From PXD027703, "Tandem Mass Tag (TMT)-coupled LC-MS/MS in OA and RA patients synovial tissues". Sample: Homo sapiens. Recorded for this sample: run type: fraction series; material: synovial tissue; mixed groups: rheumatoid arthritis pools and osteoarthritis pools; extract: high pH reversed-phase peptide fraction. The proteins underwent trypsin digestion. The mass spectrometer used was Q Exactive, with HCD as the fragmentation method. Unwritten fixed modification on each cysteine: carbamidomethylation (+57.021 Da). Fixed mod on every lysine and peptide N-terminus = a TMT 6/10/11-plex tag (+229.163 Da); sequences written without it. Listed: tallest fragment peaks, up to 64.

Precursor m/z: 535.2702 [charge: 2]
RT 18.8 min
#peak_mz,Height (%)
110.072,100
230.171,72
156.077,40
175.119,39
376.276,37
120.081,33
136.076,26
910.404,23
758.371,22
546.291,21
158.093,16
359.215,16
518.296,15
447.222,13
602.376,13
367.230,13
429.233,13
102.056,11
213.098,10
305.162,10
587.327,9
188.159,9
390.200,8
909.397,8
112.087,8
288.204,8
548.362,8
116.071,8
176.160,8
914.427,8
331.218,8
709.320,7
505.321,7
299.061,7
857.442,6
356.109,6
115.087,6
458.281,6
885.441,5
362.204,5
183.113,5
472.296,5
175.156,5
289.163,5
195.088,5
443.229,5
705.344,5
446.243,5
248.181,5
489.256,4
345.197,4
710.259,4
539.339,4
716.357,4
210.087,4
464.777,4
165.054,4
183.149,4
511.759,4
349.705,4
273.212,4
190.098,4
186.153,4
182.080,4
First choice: CGVPDVGH - very high, 98%
Modified residues: only the fixed ones | Molecular formula: C42[13C]4H73N12[15N]O14S | Residues the ladder does not order: P4-D5
Explained peaks: 110.072: imm(H), 230.171: tag ion, 156.077: y1, 758.371: b5, 546.291: b3, 518.296: a3, 447.222: b2, 213.098: y2, 390.200: b1, 857.442: b6, 362.204: a1, 195.088: y2-H2O